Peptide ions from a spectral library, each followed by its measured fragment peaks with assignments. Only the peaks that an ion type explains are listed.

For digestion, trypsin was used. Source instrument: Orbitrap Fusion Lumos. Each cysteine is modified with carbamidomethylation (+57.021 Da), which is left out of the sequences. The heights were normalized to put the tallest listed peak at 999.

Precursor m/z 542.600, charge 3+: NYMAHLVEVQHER
104.053 82 immonium M
110.071 309 immonium H
136.076 360 immonium Y
175.119 260 y1
209.103 201 internal-AH
223.155 93 internal-HL-CO
250.118 840 a2
251.150 171 internal-HL
276.138 49 y4-H2O++
276.629 71 y4-NH3++
278.113 162 b2
304.160 97 y2
322.186 141 internal-AHL
340.143 315 internal-MAH
409.155 75 b3
441.220 370 y3
453.227 95 internal-MAHL
552.246 63 y4-NH3
569.278 373 y4
617.247 60 b5
668.347 379 y5
779.375 69 y6-H2O
780.369 74 y6-NH3
797.389 666 y6
829.400 55 b7
879.431 60 y7-NH3
896.457 999 y7
958.446 80 b8
1009.541 808 y8
1128.578 88 y9-H2O
1146.599 755 y9
1217.634 428 y10
1331.658 53 y11-NH3
1348.675 528 y11
1511.737 60 y12
ID confidence: 99%

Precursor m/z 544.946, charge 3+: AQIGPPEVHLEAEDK
102.055 182 immonium E
129.102 298 y1-H2O
130.086 408 y1-NH3
147.113 999 y1
183.076 255 b2-NH3
200.103 656 b2
262.140 108 y2
583.785 218 y10++
841.411 158 y7
1166.566 503 y10
1263.616 802 y11
1320.640 525 y12
1433.721 146 y13
ID confidence: 99%

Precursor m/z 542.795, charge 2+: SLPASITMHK
104.053 19 immonium M
110.071 37 immonium H
129.102 95 y1-H2O
130.086 29 y1-NH3
141.102 100 internal-PA-CO
147.113 116 y1
169.097 118 internal-PA
173.128 331 a2
201.123 57 b2
266.161 25 y2-H2O
351.203 15 b4-H2O
394.209 19 y7++
415.211 28 y3
470.262 13 internal-PASIT
498.248 13 y4-H2O
516.260 63 y4
601.297 14 internal-PASITM
629.340 45 y5
698.370 28 y6-H2O
716.374 262 y6
769.403 22 y7-H2O
787.412 206 y7
866.454 96 y8-H2O
884.464 999 y8
ID confidence: 99%